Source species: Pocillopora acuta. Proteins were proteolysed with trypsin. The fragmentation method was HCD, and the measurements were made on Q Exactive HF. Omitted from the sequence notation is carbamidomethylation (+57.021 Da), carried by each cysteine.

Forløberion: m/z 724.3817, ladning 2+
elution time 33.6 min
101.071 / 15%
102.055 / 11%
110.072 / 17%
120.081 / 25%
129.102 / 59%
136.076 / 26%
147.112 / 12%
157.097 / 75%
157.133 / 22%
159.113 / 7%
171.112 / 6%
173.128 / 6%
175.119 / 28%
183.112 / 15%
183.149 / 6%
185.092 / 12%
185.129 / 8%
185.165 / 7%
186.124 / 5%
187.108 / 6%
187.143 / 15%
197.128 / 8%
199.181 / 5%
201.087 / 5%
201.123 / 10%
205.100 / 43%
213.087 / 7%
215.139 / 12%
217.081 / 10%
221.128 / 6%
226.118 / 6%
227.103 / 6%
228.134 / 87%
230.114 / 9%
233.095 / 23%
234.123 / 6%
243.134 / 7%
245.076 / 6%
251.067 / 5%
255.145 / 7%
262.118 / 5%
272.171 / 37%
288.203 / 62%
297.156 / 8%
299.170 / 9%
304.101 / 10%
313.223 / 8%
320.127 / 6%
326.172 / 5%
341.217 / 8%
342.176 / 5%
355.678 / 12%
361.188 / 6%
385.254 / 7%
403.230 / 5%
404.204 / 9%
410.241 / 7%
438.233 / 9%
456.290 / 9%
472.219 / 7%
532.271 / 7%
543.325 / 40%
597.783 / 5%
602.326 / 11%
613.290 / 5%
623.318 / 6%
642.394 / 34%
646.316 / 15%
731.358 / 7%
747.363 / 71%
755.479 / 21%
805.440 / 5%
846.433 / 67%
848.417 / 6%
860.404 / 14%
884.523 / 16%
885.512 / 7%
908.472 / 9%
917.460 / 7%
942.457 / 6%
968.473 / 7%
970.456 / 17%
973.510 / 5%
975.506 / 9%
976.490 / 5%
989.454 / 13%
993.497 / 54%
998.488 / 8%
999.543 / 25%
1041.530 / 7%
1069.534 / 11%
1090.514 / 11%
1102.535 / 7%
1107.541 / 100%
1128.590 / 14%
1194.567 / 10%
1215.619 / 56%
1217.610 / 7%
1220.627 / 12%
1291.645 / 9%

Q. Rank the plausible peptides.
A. GVAINFVTNEDIR, probability 0.99

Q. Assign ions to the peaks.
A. y1 = 175.12 | y2 = 288.20 | y3 = 403.23 | y4 = 532.27 | y5 = 646.32 | y6 = 747.36 | y7 = 846.43 | y8 = 993.50 | y9 = 1107.54 | y10 = 1220.63 | b2 = 157.10 | b3 = 228.13 | b4 = 341.22 | b6 = 602.33 | y9-NH3 = 1090.51 | b5-NH3 = 438.23 | a2 = 129.10 | a4 = 313.22 | AI-CO internal = 157.13 | VA internal = 171.11 | VT-CO internal = 173.13 | VT-H2O internal = 183.11 | AI internal = 185.13 | VT internal = 201.12 | ED-CO internal = 217.08 | NF-CO internal = 234.12 | ED internal = 245.08 | NF internal = 262.12 | AIN internal = 299.17 | NFV internal = 361.19 | immonium E = 102.06 | immonium F = 120.08
Further peaks fit a co-eluting peptide: TMSEDELVSAIPR [z=2] - b2 = 233.10 | y2 = 272.17 | b3 = 320.13 | y3 = 385.25 | y4 = 456.29 | y5 = 543.33 | y6 = 642.39 | y7 = 755.48 | y8 = 884.52 | y9 = 999.54 | y10 = 1128.59 | y11 = 1215.62